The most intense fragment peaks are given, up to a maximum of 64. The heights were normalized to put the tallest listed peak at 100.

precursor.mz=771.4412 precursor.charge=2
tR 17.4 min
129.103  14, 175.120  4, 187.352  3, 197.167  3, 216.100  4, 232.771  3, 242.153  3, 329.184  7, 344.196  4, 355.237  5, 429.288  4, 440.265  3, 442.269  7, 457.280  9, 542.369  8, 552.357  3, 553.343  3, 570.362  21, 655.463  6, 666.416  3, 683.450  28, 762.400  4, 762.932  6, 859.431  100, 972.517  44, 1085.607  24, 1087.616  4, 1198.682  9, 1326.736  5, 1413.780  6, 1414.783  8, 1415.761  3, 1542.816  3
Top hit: KSQLIIPATEASAGR [0.99]
Chemical formula: C66H116N20O22
Theoretical neutral mass: 1540.8573 Da
Residues the ladder does not order: P7-G14
Peak labels: 175.12 -> y1; 859.43 -> y9; 972.52 -> y10; 1085.61 -> y11; 1198.68 -> y12; 1326.74 -> y13; 1413.78 -> y14; 344.20 -> b3; 457.28 -> b4; 570.36 -> b5; 683.45 -> b6; 552.36 -> b5-H2O; 553.34 -> b5-NH3; 666.42 -> b6-NH3; 429.29 -> a4; 542.37 -> a5; 762.93 -> parent-NH3²⁺; 216.10 -> internal SQ; 242.15 -> internal QL; 329.18 -> internal SQL; 355.24 -> internal QLI; 442.27 -> internal SQLI; 1414.78 -> y14 iso1

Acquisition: Sample conditions: material: cells; genotype: wild type; treatment: electron donor: ethanol; dose: 20 mM; medium: sulfate basal medium with cobalt and vitamin B12; time: mid-exponential phase. The proteins had been digested by trypsin. The instrument in this experiment was Orbitrap Exploris 480; ions were fragmented by HCD.